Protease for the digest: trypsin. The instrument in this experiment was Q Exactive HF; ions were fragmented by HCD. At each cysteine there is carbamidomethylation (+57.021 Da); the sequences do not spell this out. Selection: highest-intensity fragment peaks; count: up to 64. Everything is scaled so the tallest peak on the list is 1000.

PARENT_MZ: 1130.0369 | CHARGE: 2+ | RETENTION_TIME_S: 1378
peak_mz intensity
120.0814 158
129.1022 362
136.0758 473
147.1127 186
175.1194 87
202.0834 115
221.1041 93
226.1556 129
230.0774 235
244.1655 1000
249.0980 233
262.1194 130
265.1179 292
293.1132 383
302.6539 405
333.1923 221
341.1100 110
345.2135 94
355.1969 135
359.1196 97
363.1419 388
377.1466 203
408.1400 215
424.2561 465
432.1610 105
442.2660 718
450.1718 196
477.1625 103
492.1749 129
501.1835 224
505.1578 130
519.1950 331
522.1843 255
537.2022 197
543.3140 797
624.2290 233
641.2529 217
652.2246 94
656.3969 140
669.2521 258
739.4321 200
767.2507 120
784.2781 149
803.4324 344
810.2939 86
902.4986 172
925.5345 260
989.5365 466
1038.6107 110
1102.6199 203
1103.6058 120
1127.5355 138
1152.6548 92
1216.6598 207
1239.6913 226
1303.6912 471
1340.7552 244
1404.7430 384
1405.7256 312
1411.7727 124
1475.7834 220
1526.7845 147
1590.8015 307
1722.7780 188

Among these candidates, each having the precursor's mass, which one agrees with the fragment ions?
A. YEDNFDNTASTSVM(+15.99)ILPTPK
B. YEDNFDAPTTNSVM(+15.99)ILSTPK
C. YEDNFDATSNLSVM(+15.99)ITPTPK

The answer is C. The b and y ion matches total 12 for A, 11 for B and 20 for C.

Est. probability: 99%
Peak labels: 120.0814 is imm(F), 129.1022 is y1-H2O, 136.0758 is imm(Y), 147.1127 is y1, 202.0834 is internal-SN, 226.1556 is y2-H2O, 230.0774 is internal-DN, 244.1655 is y2, 262.1194 is internal-NF, 265.1179 is a2, 293.1132 is b2, 341.1100 is internal-EDN-H2O, 345.2135 is y3, 359.1196 is internal-EDN, 377.1466 is internal-DNF, 408.1400 is b3, 424.2561 is y4-H2O, 442.2660 is y4, 492.1749 is internal-DNFD, 505.1578 is b4-NH3, 522.1843 is b4, 543.3140 is y5, 641.2529 is a5, 652.2246 is b5-NH3, 656.3969 is y6, 669.2521 is b5, 739.4321 is y7-CH4SO, 767.2507 is b6-NH3, 784.2781 is b6, 803.4324 is y7, 902.4986 is y8, 925.5345 is y9-CH4SO, 989.5365 is y9, 1102.6199 is y10, 1152.6548 is y11-CH4SO, 1216.6598 is y11, 1239.6913 is y12-CH4SO, 1303.6912 is y12, 1404.7430 is y13, 1411.7727 is y14-CH4SO, 1475.7834 is y14, 1590.8015 is y15